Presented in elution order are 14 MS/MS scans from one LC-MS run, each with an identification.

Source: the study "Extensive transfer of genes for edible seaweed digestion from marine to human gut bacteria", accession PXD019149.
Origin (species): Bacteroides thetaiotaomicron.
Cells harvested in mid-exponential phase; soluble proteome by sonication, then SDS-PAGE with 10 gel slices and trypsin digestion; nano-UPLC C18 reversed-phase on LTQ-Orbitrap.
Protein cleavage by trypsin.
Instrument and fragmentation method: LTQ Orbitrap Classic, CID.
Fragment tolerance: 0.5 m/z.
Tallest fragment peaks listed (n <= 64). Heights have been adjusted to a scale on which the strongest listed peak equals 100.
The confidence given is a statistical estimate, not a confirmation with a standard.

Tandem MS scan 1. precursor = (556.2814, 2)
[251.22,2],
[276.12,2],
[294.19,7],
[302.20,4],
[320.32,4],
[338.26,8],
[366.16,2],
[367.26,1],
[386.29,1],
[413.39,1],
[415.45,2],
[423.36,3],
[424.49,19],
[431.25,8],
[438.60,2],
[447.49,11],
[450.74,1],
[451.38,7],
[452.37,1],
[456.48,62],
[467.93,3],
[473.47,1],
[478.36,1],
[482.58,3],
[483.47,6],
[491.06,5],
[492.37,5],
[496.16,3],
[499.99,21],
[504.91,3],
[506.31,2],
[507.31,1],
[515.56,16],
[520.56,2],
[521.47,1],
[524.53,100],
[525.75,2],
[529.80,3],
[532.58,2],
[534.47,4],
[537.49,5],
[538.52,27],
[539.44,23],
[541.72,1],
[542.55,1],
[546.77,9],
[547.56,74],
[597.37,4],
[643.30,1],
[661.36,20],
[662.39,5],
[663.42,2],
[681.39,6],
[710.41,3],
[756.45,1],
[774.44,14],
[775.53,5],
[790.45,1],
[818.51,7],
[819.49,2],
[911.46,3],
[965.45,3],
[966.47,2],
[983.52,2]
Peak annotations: y(2) +M[Oxidation]K at 294.19, y(3) +H at 431.25, y(5) +TE at 661.36, y(6) +L at 774.44, y(7) +H at 911.46, y(7)^2+ at 456.48, y(8)^2+ +S at 499.99, b(3) +ISH at 338.26, b(4) +L at 451.38, b(6) +TE at 681.39, b(7) +H at 818.51, b(8) +M[Oxidation] at 965.45, y(7)-H2O^2+ at 447.49, b(3)-H2O at 320.32, b(5)-H2O at 534.47, a(4) at 423.36, parent-H2O^2+ at 547.56, b(4) isotope at 452.37, y(5) isotope at 662.39, y(6) isotope at 775.53, b(7) isotope at 819.49, b(8) isotope at 966.47
First choice: ISHLTEHM[Oxidation]K [99%]
Modified residues: oxidation on M8
Monoisotopic mass: 1110.5492 Da
Precursor mass error: -0.8 ppm
Observed mass: 1110.548 Da
Residues whose order the peaks leave open: T5-E6

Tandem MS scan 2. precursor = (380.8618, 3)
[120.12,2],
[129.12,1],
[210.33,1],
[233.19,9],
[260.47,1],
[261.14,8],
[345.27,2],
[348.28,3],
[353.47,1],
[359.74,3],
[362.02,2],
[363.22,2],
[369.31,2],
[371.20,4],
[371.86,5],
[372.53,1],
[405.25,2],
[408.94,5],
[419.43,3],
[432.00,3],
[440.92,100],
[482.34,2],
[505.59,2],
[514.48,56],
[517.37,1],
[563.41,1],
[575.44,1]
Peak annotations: y(4) at 419.43, y(8)^2+ at 440.92, y(9)^2+ +F at 514.48, b(2) +IF at 261.14, a(2) at 233.19
First choice: IFAM[Oxidation]NESGKK [90%]
Modified residues: oxidation on M4
Monoisotopic mass: 1139.5645 Da
Precursor mass error: -0.8 ppm
Observed mass: 1139.564 Da
Residues whose order the peaks leave open: A3-E6, S7-K10

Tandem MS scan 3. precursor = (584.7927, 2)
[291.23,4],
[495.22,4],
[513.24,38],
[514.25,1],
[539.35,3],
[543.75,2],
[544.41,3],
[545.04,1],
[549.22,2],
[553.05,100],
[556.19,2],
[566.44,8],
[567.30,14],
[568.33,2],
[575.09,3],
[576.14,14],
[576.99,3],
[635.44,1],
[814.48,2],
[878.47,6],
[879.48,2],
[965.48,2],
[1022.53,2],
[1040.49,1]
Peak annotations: y(3) +SGK at 291.23, b(5) at 635.44, b(7) +NE at 878.47, b(8) +S at 965.48, b(9) +G at 1022.53, parent-H2O^2+ at 576.14, b(7) isotope at 879.48
First choice: RIFAM[Oxidation]NESGK [90%]
Modified residues: oxidation on M5
Monoisotopic mass: 1167.5706 Da
Precursor mass error: +0.2 ppm
Observed mass: 1167.571 Da
Residues whose order the peaks leave open: R1-M5, N6-E7

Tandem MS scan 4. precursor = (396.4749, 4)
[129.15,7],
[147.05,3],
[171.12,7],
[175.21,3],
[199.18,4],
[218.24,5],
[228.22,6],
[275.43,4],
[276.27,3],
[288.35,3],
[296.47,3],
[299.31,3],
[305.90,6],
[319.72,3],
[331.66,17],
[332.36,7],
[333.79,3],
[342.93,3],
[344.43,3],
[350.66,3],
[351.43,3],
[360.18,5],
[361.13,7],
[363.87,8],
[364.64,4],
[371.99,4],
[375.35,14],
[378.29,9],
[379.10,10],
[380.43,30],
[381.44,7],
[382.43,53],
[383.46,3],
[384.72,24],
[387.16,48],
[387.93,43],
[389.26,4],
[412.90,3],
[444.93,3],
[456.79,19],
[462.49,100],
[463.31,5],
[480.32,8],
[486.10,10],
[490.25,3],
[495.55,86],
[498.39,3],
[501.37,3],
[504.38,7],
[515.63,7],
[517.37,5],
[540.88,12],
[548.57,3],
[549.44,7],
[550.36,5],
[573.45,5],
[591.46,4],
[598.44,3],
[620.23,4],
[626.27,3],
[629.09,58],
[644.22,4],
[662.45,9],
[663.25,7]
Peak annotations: y(1) +K at 147.05, y(5) at 517.37, y(7)^2+ +NK at 380.43, y(11)^3+ at 387.16, y(12)^2+ +P at 629.09, y(13)^3+ +K at 462.49, y(14)^3+ +V at 495.55, b(2) +VV at 199.18, b(13)^2+ at 662.45
First choice: VVKPEAAENKEAGIK [99%]
Modified residues: none
Monoisotopic mass: 1581.8726 Da
Precursor mass error: -1.3 ppm
Observed mass: 1581.870 Da
Residues whose order the peaks leave open: E5-E8, N9-K10, E11-G13

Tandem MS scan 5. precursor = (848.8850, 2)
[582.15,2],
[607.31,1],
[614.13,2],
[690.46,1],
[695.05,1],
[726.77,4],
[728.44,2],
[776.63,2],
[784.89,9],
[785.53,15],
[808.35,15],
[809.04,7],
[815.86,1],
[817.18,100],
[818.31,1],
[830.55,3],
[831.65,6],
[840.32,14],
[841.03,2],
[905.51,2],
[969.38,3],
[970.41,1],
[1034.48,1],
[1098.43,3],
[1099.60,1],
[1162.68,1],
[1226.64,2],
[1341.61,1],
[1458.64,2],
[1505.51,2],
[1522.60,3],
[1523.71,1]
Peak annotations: y(5) at 607.31, y(8) +SQM[Oxidation] at 969.38, y(9) +E at 1098.43, y(10) +K at 1226.64, y(10)^2+ at 614.13, b(6) at 728.44, b(13) at 1522.60, y(8) isotope at 970.41, y(9) isotope at 1099.60, b(13) isotope at 1523.71
First choice: NLQDKESQM[Oxidation]GM[Oxidation]IDR [90%]
Modified residues: oxidation on M9 and oxidation on M11
Monoisotopic mass: 1695.7556 Da
Precursor mass error: -0.1 ppm
Observed mass: 1695.755 Da
Residues whose order the peaks leave open: N1-D4, S7-M9, G10-D13

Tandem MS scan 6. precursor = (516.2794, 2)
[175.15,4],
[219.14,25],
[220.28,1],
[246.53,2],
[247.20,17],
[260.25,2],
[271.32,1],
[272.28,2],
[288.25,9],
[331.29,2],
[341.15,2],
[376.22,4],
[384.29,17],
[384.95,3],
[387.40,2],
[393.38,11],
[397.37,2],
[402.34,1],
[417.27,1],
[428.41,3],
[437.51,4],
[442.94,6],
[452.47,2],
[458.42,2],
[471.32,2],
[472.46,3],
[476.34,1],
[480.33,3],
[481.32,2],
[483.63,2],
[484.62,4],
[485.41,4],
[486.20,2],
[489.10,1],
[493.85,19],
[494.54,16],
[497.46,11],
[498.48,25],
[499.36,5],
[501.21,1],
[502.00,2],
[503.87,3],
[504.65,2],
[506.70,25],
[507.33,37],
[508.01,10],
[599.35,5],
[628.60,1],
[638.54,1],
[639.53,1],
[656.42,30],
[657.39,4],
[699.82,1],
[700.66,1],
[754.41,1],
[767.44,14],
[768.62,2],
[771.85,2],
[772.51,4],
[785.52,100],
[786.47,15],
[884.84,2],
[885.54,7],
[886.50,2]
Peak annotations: y(2) +LK at 260.25, y(4) +TH at 498.48, y(5) +T at 599.35, y(6) +G at 656.42, y(7) +E at 785.52, y(7)^2+ at 393.38, y(8)^2+ +V at 442.94, b(2) +FV at 247.20, b(3) +E at 376.22, b(7) at 772.51, b(8) +L at 885.54, y(4)-H2O at 480.33, y(7)-H2O at 767.44, y(7)-H2O^2+ at 384.29, a(2) at 219.14, parent-H2O^2+ at 507.33, y(4) isotope at 499.36, y(6) isotope at 657.39, y(7)-H2O isotope at 768.62, y(7) isotope at 786.47, b(8) isotope at 886.50
First choice: FVEGTTHLK [99%]
Modified residues: none
Monoisotopic mass: 1030.5447 Da
Precursor mass error: -0.5 ppm
Observed mass: 1030.544 Da
Residues whose order the peaks leave open: T6-H7

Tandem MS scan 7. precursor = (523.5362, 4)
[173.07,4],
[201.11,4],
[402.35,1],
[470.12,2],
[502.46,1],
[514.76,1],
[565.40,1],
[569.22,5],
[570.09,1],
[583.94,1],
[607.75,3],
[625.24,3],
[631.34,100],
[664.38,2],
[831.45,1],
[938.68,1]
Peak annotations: y(15)^3+ at 569.22, y(16)^3+ +D at 607.75, y(17)^3+ +A at 631.34, b(2) +TV at 201.11, a(2) at 173.07
First choice: TVADSHNIDTVPAFLLLHK [90%]
Modified residues: none
Monoisotopic mass: 2090.1160 Da
Precursor mass error: -0.2 ppm
Observed mass: 2090.116 Da
Residues whose order the peaks leave open: T1-V2, S5-K19

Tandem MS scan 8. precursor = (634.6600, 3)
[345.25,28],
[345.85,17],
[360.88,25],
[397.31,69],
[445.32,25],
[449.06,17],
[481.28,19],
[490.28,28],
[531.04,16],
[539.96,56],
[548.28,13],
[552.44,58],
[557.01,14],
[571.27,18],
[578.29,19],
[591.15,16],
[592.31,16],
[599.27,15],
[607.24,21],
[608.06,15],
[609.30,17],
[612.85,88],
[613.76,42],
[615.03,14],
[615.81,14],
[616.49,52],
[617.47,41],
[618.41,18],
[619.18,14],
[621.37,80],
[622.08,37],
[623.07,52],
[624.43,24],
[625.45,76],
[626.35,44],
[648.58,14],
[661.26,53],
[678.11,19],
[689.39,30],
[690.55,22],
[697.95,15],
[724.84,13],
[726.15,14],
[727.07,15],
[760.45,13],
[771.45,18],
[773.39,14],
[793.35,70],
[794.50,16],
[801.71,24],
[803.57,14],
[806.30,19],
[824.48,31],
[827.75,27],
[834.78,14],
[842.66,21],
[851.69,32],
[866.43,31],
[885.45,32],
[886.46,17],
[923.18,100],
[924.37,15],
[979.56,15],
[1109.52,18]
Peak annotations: y(6) at 793.35, y(6)^2+ at 397.31, y(8) +GE at 979.56, y(8)^2+ at 490.28, y(9)^2+ +V at 539.96, y(10)^2+ +Y at 621.37, y(13)^2+ +TFI at 801.71, y(14)^2+ +V at 851.69, b(5) at 548.28, b(6) +I at 661.26, b(7) +Y at 824.48, b(10) +VGE at 1109.52, y(3)-H2O at 449.06, b(7)-H2O at 806.30, y(11)^2+ or y(5)-H2O at 678.11, y(6) isotope at 794.50
First choice: SLVTFIYVGEPTQEYR [90%]
Modified residues: none
Monoisotopic mass: 1900.9571 Da
Precursor mass error: +0.6 ppm
Observed mass: 1900.958 Da
Residues whose order the peaks leave open: S1-L2, T4-F5, G9-E10, P11-R16

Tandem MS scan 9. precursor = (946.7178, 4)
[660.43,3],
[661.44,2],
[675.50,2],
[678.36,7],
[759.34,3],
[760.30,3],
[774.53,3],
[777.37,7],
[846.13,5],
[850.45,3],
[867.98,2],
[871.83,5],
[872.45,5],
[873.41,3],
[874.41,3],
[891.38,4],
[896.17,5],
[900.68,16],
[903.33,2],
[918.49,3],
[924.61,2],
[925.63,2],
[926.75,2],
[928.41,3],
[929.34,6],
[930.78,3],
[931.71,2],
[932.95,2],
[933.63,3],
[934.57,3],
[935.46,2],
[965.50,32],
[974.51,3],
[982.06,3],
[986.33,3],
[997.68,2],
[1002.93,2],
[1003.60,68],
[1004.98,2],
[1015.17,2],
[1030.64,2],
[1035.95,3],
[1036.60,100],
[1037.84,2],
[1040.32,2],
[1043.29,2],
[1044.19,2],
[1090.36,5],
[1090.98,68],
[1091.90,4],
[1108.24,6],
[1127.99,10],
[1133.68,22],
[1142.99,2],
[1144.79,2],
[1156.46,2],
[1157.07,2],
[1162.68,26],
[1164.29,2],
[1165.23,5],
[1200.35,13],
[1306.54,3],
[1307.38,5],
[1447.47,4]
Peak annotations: y(21)^2+ at 1200.35, y(26)^3+ at 965.50, y(27)^3+ +N at 1003.60, y(28)^3+ +V at 1036.60, y(29)^3+ +Y at 1090.98, y(30)^3+ +Q at 1133.68, y(31)^3+ +S at 1162.68, b(6) at 678.36, b(7) +V at 777.37, b(8) +N at 891.38, b(7)-H2O at 759.34, b(8)-NH3 at 874.41
First choice: GELSQYVNPAINVAIEDGHVTLTENEKEM[Oxidation]IDNPK [85%]
Modified residues: oxidation on M29
Monoisotopic mass: 3782.8309 Da
Precursor mass error: +3.0 ppm
Observed mass: 3782.842 Da
Residues whose order the peaks leave open: G1-L3, P9-V13, A14-K34

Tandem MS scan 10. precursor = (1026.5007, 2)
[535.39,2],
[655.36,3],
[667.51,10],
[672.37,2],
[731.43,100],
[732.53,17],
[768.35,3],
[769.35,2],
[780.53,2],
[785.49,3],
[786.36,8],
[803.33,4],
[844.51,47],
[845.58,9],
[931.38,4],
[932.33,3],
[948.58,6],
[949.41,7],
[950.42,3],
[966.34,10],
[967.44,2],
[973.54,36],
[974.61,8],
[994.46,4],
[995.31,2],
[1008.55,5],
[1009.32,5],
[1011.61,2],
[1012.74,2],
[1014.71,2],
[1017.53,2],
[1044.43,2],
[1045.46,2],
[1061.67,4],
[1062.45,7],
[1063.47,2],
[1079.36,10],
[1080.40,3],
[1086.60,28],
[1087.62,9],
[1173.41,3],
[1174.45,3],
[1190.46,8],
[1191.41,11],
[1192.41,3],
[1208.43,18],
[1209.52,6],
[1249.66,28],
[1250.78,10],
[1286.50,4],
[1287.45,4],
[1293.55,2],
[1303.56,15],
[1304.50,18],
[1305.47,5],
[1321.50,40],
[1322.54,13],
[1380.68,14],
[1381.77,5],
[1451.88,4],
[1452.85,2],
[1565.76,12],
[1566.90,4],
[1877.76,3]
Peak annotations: y(5) at 535.39, y(7) +PV at 731.43, y(8) +L at 844.51, y(9) +E at 973.54, y(10) +L at 1086.60, y(11) +Y at 1249.66, y(12) +M at 1380.68, y(14) +NA at 1565.76, b(7) at 672.37, b(8) +M at 803.33, b(9) +Y at 966.34, b(10) +L at 1079.36, b(11) +E at 1208.43, b(12) +L at 1321.50, b(18) at 1877.76, b(7)-NH3 at 655.36, b(8)-NH3 at 786.36, b(9)-NH3 at 949.41, b(10)-NH3 at 1062.45, b(11)-H2O at 1190.46, b(11)-NH3 at 1191.41, b(12)-H2O at 1303.56, b(12)-NH3 at 1304.50, a(12) at 1293.55, parent-H2O^2+ at 1017.53, y(7) isotope at 732.53, y(8) isotope at 845.58, b(9)-NH3 isotope at 950.42, b(9) isotope at 967.44, y(9) isotope at 974.61, b(10)-NH3 isotope at 1063.47, b(10) isotope at 1080.40, y(10) isotope at 1087.62, b(11)-NH3 isotope at 1192.41, b(11) isotope at 1209.52, y(11) isotope at 1250.78, b(12)-NH3 isotope at 1305.47, b(12) isotope at 1322.54, y(12) isotope at 1381.77, y(14) isotope at 1566.90
First choice: DGNSINAMYLELPVM[Oxidation]AAAR [99%]
Modified residues: oxidation on M15
Monoisotopic mass: 2050.9816 Da
Precursor mass error: +2.6 ppm
Observed mass: 2050.987 Da
Residues whose order the peaks leave open: D1-I5, N6-A7, P13-V14, M15-A18

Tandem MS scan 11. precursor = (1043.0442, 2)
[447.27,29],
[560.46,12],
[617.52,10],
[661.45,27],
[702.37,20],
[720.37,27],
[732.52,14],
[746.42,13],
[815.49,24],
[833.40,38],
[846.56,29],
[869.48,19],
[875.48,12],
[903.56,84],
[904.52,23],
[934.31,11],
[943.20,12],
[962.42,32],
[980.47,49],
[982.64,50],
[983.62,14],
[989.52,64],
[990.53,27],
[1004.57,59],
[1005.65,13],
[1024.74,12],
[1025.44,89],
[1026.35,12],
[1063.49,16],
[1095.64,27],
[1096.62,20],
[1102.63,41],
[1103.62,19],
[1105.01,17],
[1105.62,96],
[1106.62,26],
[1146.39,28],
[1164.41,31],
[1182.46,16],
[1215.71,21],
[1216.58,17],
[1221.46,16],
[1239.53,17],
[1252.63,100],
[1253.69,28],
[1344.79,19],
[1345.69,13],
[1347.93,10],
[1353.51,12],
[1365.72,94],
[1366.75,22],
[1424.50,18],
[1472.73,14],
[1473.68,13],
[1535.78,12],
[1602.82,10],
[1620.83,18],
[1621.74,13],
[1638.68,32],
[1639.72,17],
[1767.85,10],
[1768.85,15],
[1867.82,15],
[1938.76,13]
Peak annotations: y(5) at 447.27, y(6) +L at 560.46, y(7) +T at 661.45, y(8) +A at 732.52, y(9) +N at 846.56, y(10) +G at 903.56, y(11) +T at 1004.57, y(12) +T at 1105.62, y(13) +F at 1252.63, y(14) +L at 1365.72, y(16) +GI at 1535.78, y(18)^2+ +DS at 869.48, y(19)^2+ +F at 943.20, b(7) at 720.37, b(8) +L at 833.40, b(9) +F at 980.47, b(12) +TTG at 1239.53, b(7)-H2O at 702.37, b(8)-H2O at 815.49, b(9)-H2O at 962.42, b(10)-H2O at 1063.49, b(16)-H2O at 1620.83, y(10) isotope at 904.52, y(11) isotope at 1005.65, y(12) isotope at 1106.62, y(13) isotope at 1253.69, y(14) isotope at 1366.75, b(16)-H2O isotope at 1621.74
First choice: VTFDSGILFTTGNATLSAAAK [99%]
Modified residues: none
Monoisotopic mass: 2084.0790 Da
Precursor mass error: -2.5 ppm
Observed mass: 2084.074 Da
Residues whose order the peaks leave open: V1-T2, D4-S5, G6-I7, S17-K21

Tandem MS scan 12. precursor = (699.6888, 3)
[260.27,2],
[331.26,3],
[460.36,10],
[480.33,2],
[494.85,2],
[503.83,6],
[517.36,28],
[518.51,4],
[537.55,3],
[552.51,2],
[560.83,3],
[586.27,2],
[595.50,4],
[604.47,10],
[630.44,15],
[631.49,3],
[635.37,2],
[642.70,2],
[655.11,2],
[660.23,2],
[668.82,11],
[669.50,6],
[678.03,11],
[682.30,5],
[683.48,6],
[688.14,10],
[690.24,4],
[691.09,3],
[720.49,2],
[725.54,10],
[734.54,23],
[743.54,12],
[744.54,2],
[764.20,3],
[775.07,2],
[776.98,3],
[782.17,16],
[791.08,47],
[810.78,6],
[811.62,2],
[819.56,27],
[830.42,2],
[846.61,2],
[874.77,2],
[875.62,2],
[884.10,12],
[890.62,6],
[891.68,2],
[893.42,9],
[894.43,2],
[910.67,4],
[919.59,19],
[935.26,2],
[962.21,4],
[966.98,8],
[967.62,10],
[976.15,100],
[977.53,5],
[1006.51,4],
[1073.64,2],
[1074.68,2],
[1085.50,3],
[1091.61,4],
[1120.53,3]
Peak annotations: y(2) +IK at 260.27, y(3) +A at 331.26, y(4) +E at 460.36, y(5) +G at 517.36, y(6) +I at 630.44, y(7) +L at 743.54, y(8) +F at 890.62, y(9) +S at 977.53, y(10) +N at 1091.61, b(5) at 635.37, b(7) +EE at 893.42, b(8) +L at 1006.51, b(8)^2+ at 503.83, b(9) +N at 1120.53, b(9)^2+ at 560.83, b(10)^2+ +S at 604.47, b(11)^2+ +F at 678.03, b(12)^2+ +L at 734.54, b(13)^2+ +I at 791.08, b(14)^2+ +G at 819.56, b(15)^2+ +E at 884.10, b(16)^2+ +A at 919.59, b(17)^2+ +I at 976.15, y(10)-H2O at 1073.64, b(11)-H2O^2+ at 668.82, b(13)-H2O^2+ at 782.17, b(17)-H2O^2+ at 966.98, y(7)-H2O or b(12)-H2O^2+ at 725.54, y(5) isotope at 518.51, y(6) isotope at 631.49, y(7) isotope at 744.54, y(8) isotope at 891.68, b(7) isotope at 894.43, y(10)-H2O isotope at 1074.68
First choice: RDAYEEELNSFLIGEAIK [99%]
Modified residues: none
Monoisotopic mass: 2096.0426 Da
Precursor mass error: +0.9 ppm
Observed mass: 2096.045 Da
Residues whose order the peaks leave open: R1-E5

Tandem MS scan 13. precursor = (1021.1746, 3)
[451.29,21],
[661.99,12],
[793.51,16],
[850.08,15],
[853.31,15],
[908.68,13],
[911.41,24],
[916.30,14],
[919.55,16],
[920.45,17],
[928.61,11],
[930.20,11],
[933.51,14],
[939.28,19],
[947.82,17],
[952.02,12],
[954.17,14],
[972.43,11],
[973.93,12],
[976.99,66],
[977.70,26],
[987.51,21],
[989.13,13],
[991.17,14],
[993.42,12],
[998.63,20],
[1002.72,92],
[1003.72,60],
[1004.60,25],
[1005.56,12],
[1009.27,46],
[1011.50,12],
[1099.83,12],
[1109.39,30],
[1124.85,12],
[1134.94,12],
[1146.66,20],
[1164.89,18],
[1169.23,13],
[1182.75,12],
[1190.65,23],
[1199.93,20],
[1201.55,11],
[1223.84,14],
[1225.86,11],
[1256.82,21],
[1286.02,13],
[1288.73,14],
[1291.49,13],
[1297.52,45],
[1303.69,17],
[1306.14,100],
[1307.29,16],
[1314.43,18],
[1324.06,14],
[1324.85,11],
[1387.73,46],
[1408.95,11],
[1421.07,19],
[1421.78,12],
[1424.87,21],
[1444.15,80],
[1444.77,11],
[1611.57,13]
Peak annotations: y(3) +YLR at 451.29, y(6) +ENV at 793.51, y(7) +D at 908.68, y(12) at 1424.87, y(23)^2+ at 1324.06, y(25)^3+ +VL at 954.17, b(17)^2+ at 920.45, b(18)^2+ +L at 976.99, b(21)^2+ +SND at 1134.94, b(22)^2+ +E at 1199.93, b(23)^2+ +N at 1256.82, b(24)^2+ +V at 1306.14, b(25)^2+ +Y at 1387.73, b(26)^2+ +L at 1444.15, b(19)-H2O^2+ at 1011.50, b(22)-H2O^2+ at 1190.65, y(19)^2+ or y(9) at 1109.39, b(24)-H2O^2+ or b(24)-NH3^2+ at 1297.52
First choice: TTVLTTVEAFM[Oxidation]EAVKDSLSNDENVYLR [90%]
Modified residues: oxidation on M11
Monoisotopic mass: 3060.4961 Da
Precursor mass error: +1.9 ppm
Observed mass: 3060.502 Da
Residues whose order the peaks leave open: V3-L4, T5-K15, D16-S17, S19-N20

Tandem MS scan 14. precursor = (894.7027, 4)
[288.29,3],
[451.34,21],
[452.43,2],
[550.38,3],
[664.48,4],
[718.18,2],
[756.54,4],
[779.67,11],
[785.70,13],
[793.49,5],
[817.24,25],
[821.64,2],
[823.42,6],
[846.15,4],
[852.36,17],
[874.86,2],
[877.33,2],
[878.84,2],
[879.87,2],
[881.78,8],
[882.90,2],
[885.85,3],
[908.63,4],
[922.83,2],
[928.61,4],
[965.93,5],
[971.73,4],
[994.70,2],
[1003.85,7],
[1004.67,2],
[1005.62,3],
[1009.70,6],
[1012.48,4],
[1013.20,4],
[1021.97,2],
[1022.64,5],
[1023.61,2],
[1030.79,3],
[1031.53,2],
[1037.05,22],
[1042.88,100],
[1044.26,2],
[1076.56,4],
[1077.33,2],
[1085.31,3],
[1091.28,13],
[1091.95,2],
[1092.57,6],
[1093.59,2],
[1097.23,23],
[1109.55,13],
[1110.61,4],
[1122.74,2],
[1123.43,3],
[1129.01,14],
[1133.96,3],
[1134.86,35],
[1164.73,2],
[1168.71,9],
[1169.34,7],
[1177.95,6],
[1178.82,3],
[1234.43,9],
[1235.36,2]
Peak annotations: y(2) +LR at 288.29, y(3) +Y at 451.34, y(4) +V at 550.38, y(5) +N at 664.48, y(6) +E at 793.49, y(7) +D at 908.63, y(8) +N at 1022.64, y(9) +S at 1109.55, b(10) at 1030.79, b(20)^2+ at 1076.56, b(22)^2+ +DS at 1177.95, b(22)^3+ at 785.70, b(23)^2+ +L at 1234.43, b(24)^3+ +S at 852.36, b(29)^3+ at 1042.88, b(30)^3+ +Y at 1097.23, y(9)-NH3 at 1092.57, b(22)-H2O^2+ at 1168.71, b(22)-H2O^3+ at 779.67, y(3) isotope at 452.43, y(8) isotope at 1023.61, y(9)-NH3 isotope at 1093.59, y(9) isotope at 1110.61
First choice: TGIDKTTVLTTVEAFM[Oxidation]EAVKDSLSNDENVYLR [90%]
Modified residues: oxidation on M16
Monoisotopic mass: 3574.7713 Da
Precursor mass error: +2.9 ppm
Observed mass: 3574.782 Da
Residues whose order the peaks leave open: T1-T10, T11-K20, D21-S22, L31-R32